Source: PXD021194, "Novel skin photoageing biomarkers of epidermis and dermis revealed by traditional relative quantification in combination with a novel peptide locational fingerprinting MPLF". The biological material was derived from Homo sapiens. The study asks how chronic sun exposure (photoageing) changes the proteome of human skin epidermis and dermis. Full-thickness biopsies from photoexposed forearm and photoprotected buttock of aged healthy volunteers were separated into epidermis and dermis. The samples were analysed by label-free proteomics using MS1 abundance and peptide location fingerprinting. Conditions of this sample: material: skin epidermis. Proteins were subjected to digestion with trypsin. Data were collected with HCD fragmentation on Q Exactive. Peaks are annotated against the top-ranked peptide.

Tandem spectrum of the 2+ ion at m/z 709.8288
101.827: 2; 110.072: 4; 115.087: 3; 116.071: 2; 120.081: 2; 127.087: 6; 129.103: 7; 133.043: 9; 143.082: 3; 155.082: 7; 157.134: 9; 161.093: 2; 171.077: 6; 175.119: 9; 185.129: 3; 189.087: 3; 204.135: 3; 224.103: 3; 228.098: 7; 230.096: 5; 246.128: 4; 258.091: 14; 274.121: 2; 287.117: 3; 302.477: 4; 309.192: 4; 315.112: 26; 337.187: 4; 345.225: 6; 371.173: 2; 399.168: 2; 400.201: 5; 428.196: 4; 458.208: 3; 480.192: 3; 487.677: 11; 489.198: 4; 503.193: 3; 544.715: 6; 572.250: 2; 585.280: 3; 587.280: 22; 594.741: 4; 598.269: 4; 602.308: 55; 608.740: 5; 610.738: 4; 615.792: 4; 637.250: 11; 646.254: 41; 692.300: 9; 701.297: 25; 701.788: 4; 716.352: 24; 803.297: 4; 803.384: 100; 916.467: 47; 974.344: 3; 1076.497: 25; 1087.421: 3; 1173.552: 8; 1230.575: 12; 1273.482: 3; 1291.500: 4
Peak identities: [(175.119, "y1+ +R"), (345.225, "y3+ +GL"), (602.308, "y5+ +PC(+57.02)"), (716.352, "y6+ +N"), (803.384, "y7+ +S"), (916.467, "y8+ +I"), (1076.497, "y9+ +C(+57.02)"), (1173.552, "y10+ +P"), (587.280, "y10++"), (1230.575, "y11+ +G"), (615.792, "y11++"), (189.087, "b2+ +ST"), (503.193, "b5+ +GPC(+57.02)"), (585.280, "y5-NH3+"), (171.077, "b2-H2O+"), (228.098, "b3-H2O+"), (598.269, "b6-H2O+"), (161.093, "a2+"), (127.087, "int GP-CO"), (155.082, "int GP"), (230.096, "int PC(+57.02)-CO"), (246.128, "int C(+57.02)I-CO"), (258.091, "int PC(+57.02)"), (274.121, "int C(+57.02)I"), (315.112, "int GPC(+57.02)"), (371.173, "int PC(+57.02)I"), (428.196, "int GPC(+57.02)I"), (458.208, "int PC(+57.02)IS"), (572.250, "int PC(+57.02)ISN"), (133.043, "C(cam) immonium")]
Candidate: STGPC(+57.02)ISNPC(+57.02)GLR (0.99)
Modifications: carbamidomethylation on C5 and carbamidomethylation on C10; Theoretical neutral mass: 1417.6442 Da; Explained intensity: 68%; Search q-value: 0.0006; Protein: Keratin, type I cuticular Ha3-I (KRT33A, O76009); Taxon: Homo sapiens; Stretches of unproven order: S1-T2, P9-C10, G11-L12